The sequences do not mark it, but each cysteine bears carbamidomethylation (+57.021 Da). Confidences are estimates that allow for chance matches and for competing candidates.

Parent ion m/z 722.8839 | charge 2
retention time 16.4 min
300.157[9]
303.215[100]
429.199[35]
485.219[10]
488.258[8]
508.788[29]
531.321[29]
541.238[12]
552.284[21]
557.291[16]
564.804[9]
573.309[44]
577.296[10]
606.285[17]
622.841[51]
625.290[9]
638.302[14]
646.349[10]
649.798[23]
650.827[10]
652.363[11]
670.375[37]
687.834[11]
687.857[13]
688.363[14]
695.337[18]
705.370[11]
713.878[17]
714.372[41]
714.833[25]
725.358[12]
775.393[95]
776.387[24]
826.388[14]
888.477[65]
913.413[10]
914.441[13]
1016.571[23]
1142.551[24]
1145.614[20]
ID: AEVEKIEDIDKR
Chance of being right: 99%
Modified residues: none | Molecular formula: C61H105N17O23 | Monoisotopic mass: 1443.7569 Da | Precursor mass error: -2.5 ppm | Share of listed intensity explained: 70% | Bonds covered: 8 of 11 | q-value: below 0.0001 | Observed mass: 1443.753 Da
Marked peaks: 303.215 y2 +KR | 531.321 y4 +ID | 646.349 y5 +D | 775.393 y6 +E | 888.477 y7 +I | 1016.571 y8 +K | 508.788 y8^2+ | 1145.614 y9 +E | 573.309 y9^2+ | 622.841 y10^2+ +V | 300.157 b3 +AEV | 429.199 b4 +E | 557.291 b5 +K | 670.375 b6 +I | 914.441 b8 +ED | 1142.551 b10 +ID | 564.804 y9-NH3^2+ | 652.363 b6-H2O | 713.878 p-H2O^2+ | 714.372 p-NH3^2+

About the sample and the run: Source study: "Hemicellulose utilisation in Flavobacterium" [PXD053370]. Sample organism: Flavobacterium sp. F52. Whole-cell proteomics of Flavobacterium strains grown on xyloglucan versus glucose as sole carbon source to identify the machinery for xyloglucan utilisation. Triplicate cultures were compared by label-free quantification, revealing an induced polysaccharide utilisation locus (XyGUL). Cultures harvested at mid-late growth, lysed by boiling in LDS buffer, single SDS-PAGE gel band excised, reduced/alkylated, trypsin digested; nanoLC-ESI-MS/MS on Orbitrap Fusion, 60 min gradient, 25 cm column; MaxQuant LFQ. Experimental condition: strain: DSM2064 (UW101); material: whole cells; medium: minimal A medium with xyloglucan. The proteins had been digested by trypsin. What were the spectra measured on? Orbitrap Fusion.